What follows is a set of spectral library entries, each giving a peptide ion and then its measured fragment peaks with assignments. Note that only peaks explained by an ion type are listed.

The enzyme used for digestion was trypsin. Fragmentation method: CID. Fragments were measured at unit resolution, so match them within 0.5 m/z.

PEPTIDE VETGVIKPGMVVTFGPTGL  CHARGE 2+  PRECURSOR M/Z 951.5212
[444.3,39] = y(5)
[581.4,28] = b(6)-H2O
[599.2,29] = b(6)
[692.2,23] = y(7)
[727.4,20] = b(7)
[787.2,21] = y(16)(2+)
[791.2,40] = y(8)
[806.4,24] = b(8)-H2O
[837.5,19] = y(17)(2+)
[890.3,19] = y(9)
[902.3,52] = y(18)(2+)
[942.2,30] = parent-H2O(2+)
[1021.4,38] = y(10)
[1175.5,100] = y(12)
[1176.5,48] = y(12) iso1
[1210.6,63] = b(12)
[1211.7,20] = b(12) iso1
[1303.8,49] = y(13)
[1304.7,31] = y(13) iso1
[1458.9,59] = b(14)
[1459.8,40] = b(14) iso1
[1516.0,24] = y(15) or b(15)
ID confidence: confident

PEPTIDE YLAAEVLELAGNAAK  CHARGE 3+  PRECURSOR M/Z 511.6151
[249.0,4] = a(2)
[322.7,9] = y(7)(2+)
[380.7,11] = b(7)(2+)
[460.2,89] = y(5)
[461.1,19] = y(5) iso1
[493.0,34] = y(10)(2+) or b(9)-H2O(2+)
[501.8,87] = b(9)(2+)
[531.2,38] = y(6)
[532.2,11] = y(6) iso1
[537.4,100] = b(10)(2+)
[565.9,9] = b(11)(2+)
[629.0,11] = y(13)(2+)
[644.3,17] = y(7)
[645.3,3] = y(7) iso1
[647.2,6] = b(6)
[658.5,15] = b(13)(2+)
[760.3,6] = b(7)
[773.4,6] = y(8)
[889.4,31] = b(8)
[890.4,15] = b(8) iso1
[1002.5,11] = b(9)
[1003.5,7] = b(9) iso1
ID confidence: confident